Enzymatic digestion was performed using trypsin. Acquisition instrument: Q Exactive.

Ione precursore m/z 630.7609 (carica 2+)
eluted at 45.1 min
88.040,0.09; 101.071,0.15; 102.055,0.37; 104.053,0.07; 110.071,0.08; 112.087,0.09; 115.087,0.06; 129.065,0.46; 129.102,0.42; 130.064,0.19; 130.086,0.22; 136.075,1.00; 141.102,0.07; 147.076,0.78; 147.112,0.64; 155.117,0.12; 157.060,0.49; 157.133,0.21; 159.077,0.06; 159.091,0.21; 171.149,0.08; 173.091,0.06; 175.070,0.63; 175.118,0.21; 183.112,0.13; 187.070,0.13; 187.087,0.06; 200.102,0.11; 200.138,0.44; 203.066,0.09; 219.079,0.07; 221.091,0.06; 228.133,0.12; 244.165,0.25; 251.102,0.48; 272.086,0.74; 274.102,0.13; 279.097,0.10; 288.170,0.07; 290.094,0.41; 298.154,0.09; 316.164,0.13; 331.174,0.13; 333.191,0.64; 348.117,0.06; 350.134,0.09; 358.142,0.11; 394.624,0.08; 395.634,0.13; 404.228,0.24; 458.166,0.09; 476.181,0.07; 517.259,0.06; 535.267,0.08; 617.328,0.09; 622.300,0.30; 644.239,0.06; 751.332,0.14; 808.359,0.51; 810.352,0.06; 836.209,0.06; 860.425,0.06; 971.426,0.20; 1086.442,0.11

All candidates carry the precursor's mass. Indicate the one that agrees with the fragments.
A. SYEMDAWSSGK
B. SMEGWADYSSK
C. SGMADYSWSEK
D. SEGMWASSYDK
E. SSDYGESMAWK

Option E. b and y ion matches: 2 for A, 3 for B, 1 for C, 2 for D and 11 for E.

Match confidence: 0.99
Identified fragments:
immonium D	88.040
immonium E	102.055
immonium M	104.053
y1-18	129.102
y1-17	130.086
immonium Y	136.075
a2	147.076
y1	147.112
b2-18	157.060
internal GE-28	159.077
immonium W	159.091
b2	175.070
internal GE	187.070
internal SD	203.066
internal SM	219.079
internal YG	221.091
internal DY-28	251.102
b3-18	272.086
internal GES	274.102
internal DY	279.097
b3	290.094
y2-17	316.164
y2	333.191
internal YGE	350.134
y3	404.228
y4-18	517.259
y4	535.267
y5	622.300
y6	751.332
y7	808.359
y8	971.426
y9	1086.442